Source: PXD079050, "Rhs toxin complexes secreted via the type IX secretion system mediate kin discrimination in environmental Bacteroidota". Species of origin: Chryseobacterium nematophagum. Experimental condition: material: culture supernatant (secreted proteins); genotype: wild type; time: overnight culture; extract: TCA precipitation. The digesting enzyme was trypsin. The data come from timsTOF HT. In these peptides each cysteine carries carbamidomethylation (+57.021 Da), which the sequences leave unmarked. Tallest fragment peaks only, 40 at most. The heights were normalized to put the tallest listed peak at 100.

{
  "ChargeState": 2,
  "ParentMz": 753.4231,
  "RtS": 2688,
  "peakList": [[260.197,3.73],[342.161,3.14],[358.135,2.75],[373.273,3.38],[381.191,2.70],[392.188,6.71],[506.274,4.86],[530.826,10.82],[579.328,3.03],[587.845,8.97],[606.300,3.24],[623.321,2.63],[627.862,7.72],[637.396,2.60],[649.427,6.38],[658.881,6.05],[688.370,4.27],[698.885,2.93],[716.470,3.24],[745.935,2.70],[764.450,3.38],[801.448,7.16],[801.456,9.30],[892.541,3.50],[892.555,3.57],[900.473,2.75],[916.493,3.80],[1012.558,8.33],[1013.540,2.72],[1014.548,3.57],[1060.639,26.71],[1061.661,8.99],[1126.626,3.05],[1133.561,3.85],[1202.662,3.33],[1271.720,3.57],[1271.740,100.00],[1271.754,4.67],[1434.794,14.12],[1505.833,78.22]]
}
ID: AYPNPAKDYLIIK
Estimated confidence: very high, 99%
Not ruled out: none in contention
PTMs: none; Monoisotopic mass: 1504.8290 Da; Mass error: +1.8 ppm; Explained intensity: 71%; Backbone bonds with an ion: 9 of 12; Observed mass: 1504.832 Da; Residues the ladder does not order: P5-A6, Y9-L10, I12-K13
Peak annotations:
| m/z | ion |
|---|---|
| 260.197 | y2 |
| 649.427 | y5 |
| 764.450 | y6 |
| 892.555 | y7 |
| 1060.639 | y9 |
| 530.826 | y9^2 |
| 587.845 | y10^2 |
| 1271.740 | y11 |
| 1434.794 | y12 |
| 1133.561 | b10 |
| 579.328 | y10-NH3^2 |
| 627.862 | y11-NH3^2 |
| 1505.833 | p |
| 688.370 | int PAKDYL |